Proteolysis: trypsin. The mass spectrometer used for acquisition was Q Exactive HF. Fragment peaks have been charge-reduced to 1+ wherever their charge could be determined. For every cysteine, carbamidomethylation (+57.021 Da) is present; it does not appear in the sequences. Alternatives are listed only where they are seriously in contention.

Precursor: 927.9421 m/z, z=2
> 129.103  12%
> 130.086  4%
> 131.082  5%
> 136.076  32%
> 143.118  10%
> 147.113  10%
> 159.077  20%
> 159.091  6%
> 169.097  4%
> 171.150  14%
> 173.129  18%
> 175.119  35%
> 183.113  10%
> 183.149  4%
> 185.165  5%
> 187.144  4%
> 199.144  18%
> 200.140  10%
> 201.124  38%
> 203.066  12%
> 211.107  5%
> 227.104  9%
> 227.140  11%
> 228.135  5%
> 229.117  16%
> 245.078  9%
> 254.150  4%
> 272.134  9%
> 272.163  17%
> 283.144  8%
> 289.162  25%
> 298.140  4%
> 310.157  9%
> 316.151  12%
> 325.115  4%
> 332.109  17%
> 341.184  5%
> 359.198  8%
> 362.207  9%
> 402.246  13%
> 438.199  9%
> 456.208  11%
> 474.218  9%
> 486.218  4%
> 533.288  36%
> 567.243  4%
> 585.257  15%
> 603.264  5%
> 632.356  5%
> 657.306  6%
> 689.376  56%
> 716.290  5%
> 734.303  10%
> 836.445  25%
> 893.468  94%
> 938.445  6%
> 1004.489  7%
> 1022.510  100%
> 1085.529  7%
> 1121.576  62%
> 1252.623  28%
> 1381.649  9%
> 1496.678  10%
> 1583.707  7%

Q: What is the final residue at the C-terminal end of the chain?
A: R, that is, arginine.

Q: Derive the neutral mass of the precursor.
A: 1853.870 Da, the result of (m/z minus 1.00728) times 2.

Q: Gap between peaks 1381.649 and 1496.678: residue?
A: Observed difference: 115.029. Matching residue: aspartate (D). Residue mass: 115.027.

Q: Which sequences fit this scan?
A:
1. TGLSDEMVEGFGVMINR, 99%

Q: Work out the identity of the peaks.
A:
ion	m/z
a2	131.08
b2	159.08
LS-28 internal	173.13
y1	175.12
LS-18 internal	183.11
IN-28 internal	200.14
LS internal	201.12
SD internal	203.07
VE-18 internal	211.11
IN internal	228.14
VE internal	229.12
DE internal	245.08
b3-18	254.15
y2-17	272.13
b3	272.16
y2	289.16
LSD-18 internal	298.14
LSD internal	316.15
SDE internal	332.11
b4-18	341.18
b4	359.20
y3	402.25
b5-18	456.21
b5	474.22
y4	533.29
b6-18	585.26
b6	603.26
y5	632.36
y6	689.38
b7-18	716.29
b7	734.30
y7	836.45
y8	893.47
y9-18	1004.49
y9	1022.51
y10	1121.58
y11	1252.62
y12	1381.65
y13	1496.68
y14	1583.71

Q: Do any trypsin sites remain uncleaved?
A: Zero.

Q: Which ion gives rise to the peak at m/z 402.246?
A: That peak, m/z 402.246, is y3: the last 3 residues (INR), charge 1+.

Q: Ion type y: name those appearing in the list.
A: y1, y2, y3, y4, y5, y6, y7, y8, y9, y10, y11, y12, y13 and y14.